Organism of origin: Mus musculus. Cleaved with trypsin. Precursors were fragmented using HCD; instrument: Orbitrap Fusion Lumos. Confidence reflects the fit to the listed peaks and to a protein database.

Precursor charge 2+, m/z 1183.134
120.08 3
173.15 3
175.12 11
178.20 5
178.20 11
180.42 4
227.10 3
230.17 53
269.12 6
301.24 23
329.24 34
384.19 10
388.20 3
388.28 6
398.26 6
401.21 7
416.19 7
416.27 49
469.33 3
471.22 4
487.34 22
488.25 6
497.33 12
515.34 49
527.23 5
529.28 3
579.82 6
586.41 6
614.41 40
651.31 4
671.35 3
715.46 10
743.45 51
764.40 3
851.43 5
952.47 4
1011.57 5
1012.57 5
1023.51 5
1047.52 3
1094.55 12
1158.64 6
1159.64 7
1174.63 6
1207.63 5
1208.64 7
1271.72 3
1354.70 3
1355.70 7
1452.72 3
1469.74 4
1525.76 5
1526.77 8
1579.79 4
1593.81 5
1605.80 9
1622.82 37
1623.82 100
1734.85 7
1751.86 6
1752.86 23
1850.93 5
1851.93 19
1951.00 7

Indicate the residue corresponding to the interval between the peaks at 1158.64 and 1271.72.
The residue mass of leucine or isoleucine (L/I) is 113.08, which matches the gap of 113.08.

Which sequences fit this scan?
#1 (tmt)-VSVVEPGNFIAATSLYSPER (very strong, 99%)

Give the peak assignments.
ion	m/z
immonium F	120.08
y1	175.12
internal-EP	227.10
intact tag	230.17
internal-PGN	269.12
a1	301.24
b1	329.24
y3-NH3	384.19
a2	388.28
b2-H2O	398.26
y3	401.21
internal-PGNF	416.19
b2	416.27
y4-NH3	471.22
a3	487.34
y4	488.25
b3-H2O	497.33
b3	515.34
internal-PGNFI	529.28
a4	586.41
b4	614.41
y5	651.31
a5	715.46
b5	743.45
y6	764.40
y7	851.43
y8	952.47
b8	1011.57
b8 isotope	1012.57
y9	1023.51
y10	1094.55
b9	1158.64
b9 isotope	1159.64
prec-NH3²⁺	1174.63
y11	1207.63
y11 isotope	1208.64
b10	1271.72
y12	1354.70
y14	1525.76
y14 isotope	1526.77
y15-NH3	1605.80
y15	1622.82
y16	1751.86
y17	1850.93

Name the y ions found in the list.
y1, y3, y4, y5, y6, y7, y8, y9, y10, y11, y12, y14, y15, y16 and y17.

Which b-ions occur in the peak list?
b1, b2, b3, b4, b5, b8, b9 and b10.